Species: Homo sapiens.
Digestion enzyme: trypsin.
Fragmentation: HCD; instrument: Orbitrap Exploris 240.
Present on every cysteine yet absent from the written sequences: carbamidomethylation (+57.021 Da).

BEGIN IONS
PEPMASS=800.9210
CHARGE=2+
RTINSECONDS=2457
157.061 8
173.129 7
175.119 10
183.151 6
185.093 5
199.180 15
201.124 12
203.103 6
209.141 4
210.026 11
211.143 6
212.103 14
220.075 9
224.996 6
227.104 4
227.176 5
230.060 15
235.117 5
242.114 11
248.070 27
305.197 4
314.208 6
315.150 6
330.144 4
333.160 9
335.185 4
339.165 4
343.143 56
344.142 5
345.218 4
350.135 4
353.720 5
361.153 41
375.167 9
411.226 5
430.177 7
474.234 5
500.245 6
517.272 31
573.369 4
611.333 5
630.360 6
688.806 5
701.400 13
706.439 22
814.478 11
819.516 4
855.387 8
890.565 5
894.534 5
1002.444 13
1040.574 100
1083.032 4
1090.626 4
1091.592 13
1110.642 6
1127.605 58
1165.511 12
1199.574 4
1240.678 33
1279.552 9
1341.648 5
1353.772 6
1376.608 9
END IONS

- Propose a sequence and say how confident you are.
  1. CSILSPELALPTGSR, 99%

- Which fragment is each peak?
  m/z 173.129: internal SI-CO
m/z 175.119: y1
m/z 183.151: internal LP-CO
m/z 185.093: internal SP
m/z 199.180: internal IL-CO
m/z 201.124: internal SI
m/z 211.143: internal LP
m/z 220.075: a2
m/z 227.104: internal PE
m/z 227.176: internal IL
m/z 230.060: b2-H2O
m/z 248.070: b2
m/z 314.208: internal SIL
m/z 333.160: a3
m/z 343.143: b3-H2O
m/z 361.153: b3
m/z 411.226: internal PELA
m/z 474.234: b4
m/z 500.245: y5-NH3
m/z 517.272: y5
m/z 630.360: y6
m/z 701.400: y7
m/z 814.478: y8
m/z 1040.574: y10
m/z 1127.605: y11
m/z 1240.678: y12
m/z 1353.772: y13

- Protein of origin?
  E3 ubiquitin-protein ligase MYCBP2 (MYCBP2, O75592), residues 1169 to 1183.

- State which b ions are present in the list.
  b2, b3 and b4.

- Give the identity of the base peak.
  Ion: y10. m/z: 1040.574. Corresponds to the last 10 residues (PELALPTGSR), charge 1+.

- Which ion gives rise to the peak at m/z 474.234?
  The ion observed at m/z 474.234 is b4. It represents the first 4 residues (CSIL), charge 1+.